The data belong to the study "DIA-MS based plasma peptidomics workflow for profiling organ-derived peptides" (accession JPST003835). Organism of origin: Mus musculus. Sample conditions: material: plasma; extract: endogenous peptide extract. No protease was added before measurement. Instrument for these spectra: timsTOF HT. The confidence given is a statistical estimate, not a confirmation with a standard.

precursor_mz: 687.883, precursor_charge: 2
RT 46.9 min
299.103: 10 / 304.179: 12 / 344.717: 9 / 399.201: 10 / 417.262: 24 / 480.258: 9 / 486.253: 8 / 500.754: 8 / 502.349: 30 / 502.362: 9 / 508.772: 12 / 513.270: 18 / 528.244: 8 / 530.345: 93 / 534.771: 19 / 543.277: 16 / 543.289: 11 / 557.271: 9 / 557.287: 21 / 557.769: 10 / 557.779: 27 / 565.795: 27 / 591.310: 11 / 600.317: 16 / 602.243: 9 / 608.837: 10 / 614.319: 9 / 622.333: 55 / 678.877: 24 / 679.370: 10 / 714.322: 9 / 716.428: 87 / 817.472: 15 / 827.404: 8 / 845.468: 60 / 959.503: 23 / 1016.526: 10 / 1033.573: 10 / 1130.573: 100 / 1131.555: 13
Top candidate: FRLLWENGNLL
Confidence: almost certain, 99%
Mods: none; Theoretical neutral mass: 1373.7456 Da; Share of listed intensity explained: 74%; Cleavages seen: 9 of 10; Source protein: Complement C3 (C3, P01027); Position in protein: 1309-1319; Organism: Mus musculus; Observed mass: 1373.751 Da
Fragment matches: 1130.573 b9, 530.345 b4, 716.428 b5, 845.468 b6, 622.333 b10++, 502.349 a4, 565.795 b9++, 417.262 b3, 678.877 parent-H2O++, 959.503 b7, 513.270 y5-NH3, 817.472 a6, 304.179 b2, 508.772 b8++, 557.769 b9-NH3++ 13C, 1016.526 b8, 399.201 internal-NGNL, 679.370 parent-NH3++, 480.258 b7++, 557.271 b9-NH3++, 827.404 y7-H2O